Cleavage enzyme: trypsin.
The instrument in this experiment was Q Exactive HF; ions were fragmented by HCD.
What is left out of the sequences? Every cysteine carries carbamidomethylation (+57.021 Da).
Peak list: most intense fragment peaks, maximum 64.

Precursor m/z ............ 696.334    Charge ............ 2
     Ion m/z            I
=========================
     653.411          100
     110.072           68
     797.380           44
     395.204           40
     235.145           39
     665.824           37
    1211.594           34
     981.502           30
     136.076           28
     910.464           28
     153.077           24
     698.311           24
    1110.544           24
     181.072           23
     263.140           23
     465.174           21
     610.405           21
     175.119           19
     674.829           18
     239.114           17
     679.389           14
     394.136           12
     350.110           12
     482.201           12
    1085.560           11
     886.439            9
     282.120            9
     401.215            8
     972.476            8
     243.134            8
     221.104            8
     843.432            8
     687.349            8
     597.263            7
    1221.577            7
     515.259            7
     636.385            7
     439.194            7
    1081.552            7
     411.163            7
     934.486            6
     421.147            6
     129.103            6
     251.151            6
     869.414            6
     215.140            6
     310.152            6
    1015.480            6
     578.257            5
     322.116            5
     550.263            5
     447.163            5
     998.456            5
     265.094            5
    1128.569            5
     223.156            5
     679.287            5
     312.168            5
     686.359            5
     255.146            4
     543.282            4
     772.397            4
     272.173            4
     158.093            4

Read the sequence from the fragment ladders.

Since the precursor at m/z 696.334 has charge 2+, its neutral mass is 1390.653 Da.

y fragments, read from the C-terminus, starting with one water and one proton (19.018):
y1 175.119: +156.101 = R
y3 395.204: +220.085 = a gap that may be G + Y (this step gives no order)
y5 597.263: +202.059 = a gap that may be A + M, or D + S (this step gives no order)
y6 698.311: +101.048 = T
y7 797.380: +99.069 = V
y8 910.464: +113.084 = L/I
y9 981.502: +71.038 = A
y10 1110.544: +129.042 = E
y11 1211.594: +101.050 = T
Whole peptide (MH+) minus the last y ion: 180.07 = H with the terminal +43.01

From a start of one proton (1.007), the b ions read from the N-terminal end:
b1 181.072: +180.065 = H with the terminal +43.01
b2 282.120: +101.048 = T
b3 411.163: +129.043 = E
b4 482.201: +71.038 = A

Combined: (carb)-HTEALVT{202.059}{220.085}R. These steps give only the mass of each gap. I and L are not distinguished.

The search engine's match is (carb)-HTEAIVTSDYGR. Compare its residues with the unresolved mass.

The gap of 202.059 is SD, calculated 202.059.
The gap of 220.085 is YG, calculated 220.085.
Calculated mass 1390.648 Da; observed 1390.653 Da.

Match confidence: probable
Peak labels: 110.072 is Imm-H, 136.076 is Imm-Y, 153.077 is a1, 158.093 is y1-NH3, 175.119 is y1, 181.072 is b1, 282.120 is b2, 395.204 is y3, 411.163 is b3, 482.201 is b4, 597.263 is y5, 698.311 is y6, 797.380 is y7, 910.464 is y8, 981.502 is y9, 1110.544 is y10, 1211.594 is y11